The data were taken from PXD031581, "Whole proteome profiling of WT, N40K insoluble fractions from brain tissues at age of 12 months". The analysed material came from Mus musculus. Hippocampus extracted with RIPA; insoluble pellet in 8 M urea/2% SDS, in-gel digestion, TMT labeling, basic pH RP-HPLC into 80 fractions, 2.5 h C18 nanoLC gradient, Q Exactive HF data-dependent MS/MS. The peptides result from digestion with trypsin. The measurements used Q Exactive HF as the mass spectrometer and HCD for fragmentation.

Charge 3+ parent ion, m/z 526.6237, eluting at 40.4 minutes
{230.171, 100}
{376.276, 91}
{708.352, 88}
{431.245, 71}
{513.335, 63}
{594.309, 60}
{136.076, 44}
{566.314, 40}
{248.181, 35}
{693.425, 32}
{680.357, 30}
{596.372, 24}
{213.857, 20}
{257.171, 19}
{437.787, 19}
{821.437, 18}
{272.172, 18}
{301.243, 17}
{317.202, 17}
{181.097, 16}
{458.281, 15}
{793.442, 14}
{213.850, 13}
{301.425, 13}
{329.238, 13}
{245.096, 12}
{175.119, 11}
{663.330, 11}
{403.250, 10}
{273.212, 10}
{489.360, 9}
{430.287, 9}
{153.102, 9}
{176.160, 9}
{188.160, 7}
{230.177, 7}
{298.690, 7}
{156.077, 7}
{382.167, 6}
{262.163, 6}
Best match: (tmt)-SNYNLPM(ox)HK(tmt) (prob. 0.99)
PTMs: a TMT 6/10/11-plex tag on the N-terminus, oxidation on M7 and a TMT 6/10/11-plex tag on K9
Elemental formula: C64[13C]8H114N16[15N]2O19S
Monoisotopic mass: 1576.8437 Da
Precursor mass error: +3.5 ppm
Matched intensity: 72%
Bond coverage: 7 of 8
Taxon: Mus musculus
Order not fixed by the main ion series: P6-M7
Assignments: 136.08 = immonium Y; 230.17 = whole tag; 245.10 = int PM(ox); 257.17 = y2 2+; 317.20 = b1; 376.28 = y1; 403.25 = a2; 431.25 = b2; 513.34 = y2; 566.31 = a3; 594.31 = b3; 596.37 = y3-CH4SO; 680.36 = a4; 693.43 = y4-CH4SO; 708.35 = b4; 793.44 = a5; 821.44 = b5